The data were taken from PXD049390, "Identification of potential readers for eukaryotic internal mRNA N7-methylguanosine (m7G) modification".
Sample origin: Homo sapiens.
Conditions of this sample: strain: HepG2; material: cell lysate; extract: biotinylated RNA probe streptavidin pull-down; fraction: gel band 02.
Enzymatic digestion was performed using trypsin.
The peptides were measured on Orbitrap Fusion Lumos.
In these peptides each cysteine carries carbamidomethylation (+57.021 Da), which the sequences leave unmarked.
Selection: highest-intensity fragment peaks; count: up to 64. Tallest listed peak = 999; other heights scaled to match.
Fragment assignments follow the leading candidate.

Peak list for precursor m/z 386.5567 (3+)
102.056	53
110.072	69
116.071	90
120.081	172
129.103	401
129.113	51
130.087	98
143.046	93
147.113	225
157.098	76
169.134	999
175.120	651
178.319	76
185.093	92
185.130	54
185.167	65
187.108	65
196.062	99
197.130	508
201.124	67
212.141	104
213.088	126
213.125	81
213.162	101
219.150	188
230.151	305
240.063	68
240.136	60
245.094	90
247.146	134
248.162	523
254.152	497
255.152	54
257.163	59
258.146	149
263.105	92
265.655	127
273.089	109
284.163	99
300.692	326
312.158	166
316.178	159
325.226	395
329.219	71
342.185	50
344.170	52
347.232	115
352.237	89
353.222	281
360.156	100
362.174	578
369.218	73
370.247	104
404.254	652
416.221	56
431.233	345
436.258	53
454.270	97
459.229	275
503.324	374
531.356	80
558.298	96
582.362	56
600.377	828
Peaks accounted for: {"147.113": "y_1 +K", "248.162": "y_2 +T", "347.232": "y_3 +V", "404.254": "y_4 +G", "503.324": "y_5 +V", "600.377": "y_6 +P", "300.692": "y_6^2", "247.146": "b_2 +VF", "362.174": "b_3 +D", "459.229": "b_4 +P", "558.298": "b_5 +V", "129.103": "y_1-H2O", "130.087": "y_1-NH3", "230.151": "y_2-H2O", "116.071": "y_2-NH3^2", "329.219": "y_3-H2O", "582.362": "y_6-H2O", "219.150": "a_2", "431.233": "a_4", "157.098": "VG internal", "169.134": "PV-CO internal", "185.093": "DP-CO internal", "197.130": "PV internal", "201.124": "VT internal", "213.088": "DP internal", "240.136": "GVT-H2O internal", "254.152": "PVG internal", "258.146": "GVT internal", "263.105": "FD internal", "312.158": "DPV internal", "353.222": "VPVG internal", "360.156": "FDP internal", "454.270": "PVGVT internal", "120.081": "immonium F"}
Best match: VFDPVPVGVTK (0.99)
Error: -0.8 ppm
Bonds covered: 9 of 10
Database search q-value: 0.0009
Protein's organism: Homo sapiens